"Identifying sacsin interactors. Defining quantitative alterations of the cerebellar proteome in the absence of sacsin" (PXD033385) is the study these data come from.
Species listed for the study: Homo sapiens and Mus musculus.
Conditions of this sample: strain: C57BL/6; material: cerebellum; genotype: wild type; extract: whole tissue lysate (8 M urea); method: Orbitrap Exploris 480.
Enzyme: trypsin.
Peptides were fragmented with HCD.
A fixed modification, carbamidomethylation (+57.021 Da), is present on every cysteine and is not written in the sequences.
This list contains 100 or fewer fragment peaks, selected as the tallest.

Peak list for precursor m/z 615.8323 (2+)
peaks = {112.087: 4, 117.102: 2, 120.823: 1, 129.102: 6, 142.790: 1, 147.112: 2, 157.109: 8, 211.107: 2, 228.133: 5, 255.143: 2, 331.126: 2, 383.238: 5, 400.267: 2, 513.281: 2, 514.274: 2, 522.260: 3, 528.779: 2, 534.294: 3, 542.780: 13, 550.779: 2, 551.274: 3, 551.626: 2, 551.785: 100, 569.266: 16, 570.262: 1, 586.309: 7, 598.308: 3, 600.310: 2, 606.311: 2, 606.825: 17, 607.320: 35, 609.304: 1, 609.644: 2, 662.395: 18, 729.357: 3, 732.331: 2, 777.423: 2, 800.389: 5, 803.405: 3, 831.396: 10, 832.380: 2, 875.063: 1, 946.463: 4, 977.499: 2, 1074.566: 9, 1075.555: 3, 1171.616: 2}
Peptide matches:
1) RPAEDYVPRK - 0.99
Calculated monoisotopic mass: 1229.6517 Da
Share of listed intensity explained: 46%
Bond coverage: 7 of 9
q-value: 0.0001
Precursor neutral mass: 1229.650 Da
Ions assigned:
112.087	immonium R-NH3
129.102	y(1)-H2O
147.112	y(1)
383.238	y(3)-NH3
400.267	y(3)
528.779	y(9)-H2O++
542.780	b(9)++
569.266	b(5)
606.825	p-H2O++
607.320	p-NH3++
662.395	y(5)
732.331	b(6)
777.423	y(6)
803.405	a(7)
831.396	b(7)
977.499	y(8)
1074.566	y(9)